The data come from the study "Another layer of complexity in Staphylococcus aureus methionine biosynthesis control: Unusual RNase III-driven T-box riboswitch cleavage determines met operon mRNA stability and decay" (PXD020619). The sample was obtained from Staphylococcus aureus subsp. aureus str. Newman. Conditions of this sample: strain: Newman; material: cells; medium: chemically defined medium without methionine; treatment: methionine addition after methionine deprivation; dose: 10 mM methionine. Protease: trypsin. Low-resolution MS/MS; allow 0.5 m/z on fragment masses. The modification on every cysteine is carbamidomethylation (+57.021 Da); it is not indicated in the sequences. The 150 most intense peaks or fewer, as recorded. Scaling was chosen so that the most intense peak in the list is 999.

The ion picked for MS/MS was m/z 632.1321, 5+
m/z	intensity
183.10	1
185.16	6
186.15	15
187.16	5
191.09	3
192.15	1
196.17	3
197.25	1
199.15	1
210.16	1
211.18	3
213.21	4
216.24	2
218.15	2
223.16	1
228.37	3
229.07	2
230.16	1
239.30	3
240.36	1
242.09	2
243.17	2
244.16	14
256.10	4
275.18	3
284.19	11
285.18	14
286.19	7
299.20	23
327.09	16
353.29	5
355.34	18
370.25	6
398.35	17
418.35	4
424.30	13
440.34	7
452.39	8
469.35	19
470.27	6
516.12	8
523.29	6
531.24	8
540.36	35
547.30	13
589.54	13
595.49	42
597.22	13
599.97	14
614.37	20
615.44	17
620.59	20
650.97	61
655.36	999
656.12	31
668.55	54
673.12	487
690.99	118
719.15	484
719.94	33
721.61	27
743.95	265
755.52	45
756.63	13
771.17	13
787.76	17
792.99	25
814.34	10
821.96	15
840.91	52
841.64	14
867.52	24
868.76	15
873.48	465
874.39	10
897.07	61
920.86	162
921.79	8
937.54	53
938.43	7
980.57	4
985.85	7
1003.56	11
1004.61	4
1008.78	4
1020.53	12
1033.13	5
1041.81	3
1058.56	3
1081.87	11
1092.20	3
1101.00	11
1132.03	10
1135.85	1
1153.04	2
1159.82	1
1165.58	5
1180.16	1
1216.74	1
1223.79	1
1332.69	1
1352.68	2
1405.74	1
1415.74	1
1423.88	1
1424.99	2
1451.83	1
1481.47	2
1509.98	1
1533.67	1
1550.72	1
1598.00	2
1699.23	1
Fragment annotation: 540.36 [b6] | 673.12 [b20-H2O^3 or b20-NH3^3] | 792.99 [y21^3] | 873.48 [y24^3] | 897.07 [y25^3] | 920.86 [y26^3]
Likeliest peptide: GQVLAAPGSITPHTEFKAEVYVLSKDEGGR
Match confidence: 90%
Runners-up: none close
Modified residues: none | Elemental formula: C140H222N38O45 | Theoretical neutral mass: 3155.6251 Da | Precursor mass error: -0.3 ppm | Explained intensity: 30% | Bonds covered: 4 of 29 | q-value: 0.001 | Source protein: Elongation factor Tu (tuf, A6QEK0) | Position in protein: 290-319 | Protein's organism: Staphylococcus aureus | Observed mass: 3155.624 Da